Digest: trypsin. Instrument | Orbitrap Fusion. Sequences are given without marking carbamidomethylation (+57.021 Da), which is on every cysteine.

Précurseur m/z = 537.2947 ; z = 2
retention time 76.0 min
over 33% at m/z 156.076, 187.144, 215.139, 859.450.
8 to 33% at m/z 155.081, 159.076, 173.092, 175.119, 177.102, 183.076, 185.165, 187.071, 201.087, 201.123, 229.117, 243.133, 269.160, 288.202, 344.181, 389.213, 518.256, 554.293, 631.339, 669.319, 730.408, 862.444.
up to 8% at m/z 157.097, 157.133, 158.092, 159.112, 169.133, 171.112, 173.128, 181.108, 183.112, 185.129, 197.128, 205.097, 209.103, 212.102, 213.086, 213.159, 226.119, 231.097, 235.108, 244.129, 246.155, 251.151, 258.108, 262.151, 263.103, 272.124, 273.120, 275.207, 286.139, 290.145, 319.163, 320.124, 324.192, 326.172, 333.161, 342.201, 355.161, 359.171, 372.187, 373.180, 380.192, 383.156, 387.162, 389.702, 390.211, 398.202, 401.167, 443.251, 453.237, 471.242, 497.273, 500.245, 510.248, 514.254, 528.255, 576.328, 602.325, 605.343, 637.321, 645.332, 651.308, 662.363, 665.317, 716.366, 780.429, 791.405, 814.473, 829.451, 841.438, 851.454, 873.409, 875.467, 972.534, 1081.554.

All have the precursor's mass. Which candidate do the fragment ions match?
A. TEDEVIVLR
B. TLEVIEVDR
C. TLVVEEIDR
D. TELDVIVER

Candidate B, TLEVIEVDR.

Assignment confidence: 0.99
Fragment matches: y1-17 = 158.09 | y1 = 175.12 | int(VI-28) = 185.17 | a2 = 187.14 | b2-18 = 197.13 | int(EV-28) = 201.12 | int(VI) = 213.16 | b2 = 215.14 | int(EV) = 229.12 | int(LE) = 243.13 | y2-17 = 273.12 | y2 = 290.15 | int(LEV-18) = 324.19 | b3-18 = 326.17 | int(LEV) = 342.20 | b3 = 344.18 | y3-17 = 372.19 | y3 = 389.21 | b4 = 443.25 | int(EVIE) = 471.24 | y4-18 = 500.25 | y4 = 518.26 | y5 = 631.34 | y6 = 730.41 | y7-18 = 841.44 | y7 = 859.45 | y8 = 972.53
Likely also present: HAFATHLLANGADLR/3 at m/z 536.29, with b2 = 209.10 | y2 = 288.20 | b5 = 528.26 | y6 = 645.33 | b6 = 665.32 | y7 = 716.37 | y8 = 829.45